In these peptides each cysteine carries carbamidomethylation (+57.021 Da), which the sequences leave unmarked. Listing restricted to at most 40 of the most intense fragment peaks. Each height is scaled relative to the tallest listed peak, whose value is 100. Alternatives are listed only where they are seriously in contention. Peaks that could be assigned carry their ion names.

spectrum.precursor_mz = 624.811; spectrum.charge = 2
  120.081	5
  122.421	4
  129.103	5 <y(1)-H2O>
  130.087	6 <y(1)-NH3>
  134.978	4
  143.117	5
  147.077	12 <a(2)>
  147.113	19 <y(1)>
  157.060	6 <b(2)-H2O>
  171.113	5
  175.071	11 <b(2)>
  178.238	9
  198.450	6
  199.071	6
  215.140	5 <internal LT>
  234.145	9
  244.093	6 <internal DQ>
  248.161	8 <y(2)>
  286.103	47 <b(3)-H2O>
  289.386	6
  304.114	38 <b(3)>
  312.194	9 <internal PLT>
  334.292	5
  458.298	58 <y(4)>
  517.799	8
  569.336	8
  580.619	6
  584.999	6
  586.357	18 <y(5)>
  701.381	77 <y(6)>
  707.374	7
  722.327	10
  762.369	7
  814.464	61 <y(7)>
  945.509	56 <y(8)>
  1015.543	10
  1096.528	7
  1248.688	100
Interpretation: SSEMLDQPLTK - 99%
Modifications: none | Chemical formula: C52H89N13O20S | Monoisotopic mass: 1247.6068 Da | Share of listed intensity explained: 66% | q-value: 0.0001

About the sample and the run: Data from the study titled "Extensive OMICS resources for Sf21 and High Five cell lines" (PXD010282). Organisms in this study: Spodoptera frugiperda and Trichoplusia ni. The proteins underwent trypsin digestion. Processing: isotope clusters collapsed and converted to charge 1; other peaks left as measured.